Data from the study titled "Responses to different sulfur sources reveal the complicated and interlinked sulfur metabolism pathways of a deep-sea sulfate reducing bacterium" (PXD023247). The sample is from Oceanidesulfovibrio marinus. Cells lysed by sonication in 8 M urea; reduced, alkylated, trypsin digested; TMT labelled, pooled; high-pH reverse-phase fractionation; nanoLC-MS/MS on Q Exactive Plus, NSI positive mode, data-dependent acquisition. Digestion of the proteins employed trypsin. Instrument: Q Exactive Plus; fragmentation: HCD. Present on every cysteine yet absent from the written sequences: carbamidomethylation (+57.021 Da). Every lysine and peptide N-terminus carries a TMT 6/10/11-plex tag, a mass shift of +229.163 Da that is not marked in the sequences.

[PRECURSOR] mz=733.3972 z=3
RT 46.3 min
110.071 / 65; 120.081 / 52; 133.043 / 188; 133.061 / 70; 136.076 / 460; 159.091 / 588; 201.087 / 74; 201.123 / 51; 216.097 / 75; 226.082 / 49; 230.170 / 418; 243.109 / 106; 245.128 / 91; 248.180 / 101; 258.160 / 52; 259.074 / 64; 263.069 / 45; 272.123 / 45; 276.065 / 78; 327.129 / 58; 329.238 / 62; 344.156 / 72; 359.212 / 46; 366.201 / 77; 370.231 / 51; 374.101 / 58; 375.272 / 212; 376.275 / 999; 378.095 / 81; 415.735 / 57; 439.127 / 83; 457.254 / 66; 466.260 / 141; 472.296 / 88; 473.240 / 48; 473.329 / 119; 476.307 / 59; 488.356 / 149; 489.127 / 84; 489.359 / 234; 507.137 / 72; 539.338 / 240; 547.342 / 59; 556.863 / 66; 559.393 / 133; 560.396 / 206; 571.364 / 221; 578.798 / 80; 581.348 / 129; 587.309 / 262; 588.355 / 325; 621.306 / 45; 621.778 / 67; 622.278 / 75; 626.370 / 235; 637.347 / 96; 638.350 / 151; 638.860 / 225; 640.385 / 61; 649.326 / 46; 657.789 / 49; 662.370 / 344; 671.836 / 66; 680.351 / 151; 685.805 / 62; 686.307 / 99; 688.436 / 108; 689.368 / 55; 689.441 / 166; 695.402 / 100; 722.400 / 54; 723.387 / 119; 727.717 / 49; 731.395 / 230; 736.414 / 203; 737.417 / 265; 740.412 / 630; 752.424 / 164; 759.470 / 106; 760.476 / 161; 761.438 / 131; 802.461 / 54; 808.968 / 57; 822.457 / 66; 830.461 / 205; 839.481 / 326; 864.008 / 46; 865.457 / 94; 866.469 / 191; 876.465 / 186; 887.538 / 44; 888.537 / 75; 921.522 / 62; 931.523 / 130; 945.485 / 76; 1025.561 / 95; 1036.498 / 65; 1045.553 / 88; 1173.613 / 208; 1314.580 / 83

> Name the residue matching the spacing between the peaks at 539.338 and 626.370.
Observed 87.032, residue mass 87.032, matched to serine (S).

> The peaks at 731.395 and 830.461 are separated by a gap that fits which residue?
A gap of 99.066 fits valine (V), residue mass 99.068.

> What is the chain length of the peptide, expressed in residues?
14 residues long.

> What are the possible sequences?
EIVCVTNQWVNSYK
Conf.: high, 99%
Other contenders: n/a

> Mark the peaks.
376.275 (y1); 539.338 (y2); 626.370 (y3); 740.412 (y4); 839.481 (y5); 1025.561 (y6); 359.212 (b1); 472.296 (b2); 571.364 (b3); 731.395 (b4); 830.461 (b5); 1045.553 (b7); 1173.613 (b8); 722.400 (y4-H2O); 723.387 (y4-NH3); 822.457 (y5-NH3); 727.717 (p-NH3^3); 344.156 (int TNQ); 133.043 (imm C(cam)); 136.076 (imm Y); 159.091 (imm W); 230.170 (tag ion)
Apparently also in the isolation window: VFADVDCYDLNIDTKDPDK, 4+, precursor 733.38. Ions: 476.307 (b2); 547.342 (b3); 588.355 (y3); 662.370 (b4); 761.438 (b5); 876.465 (b6); 1036.498 (b7); 1314.580 (b9)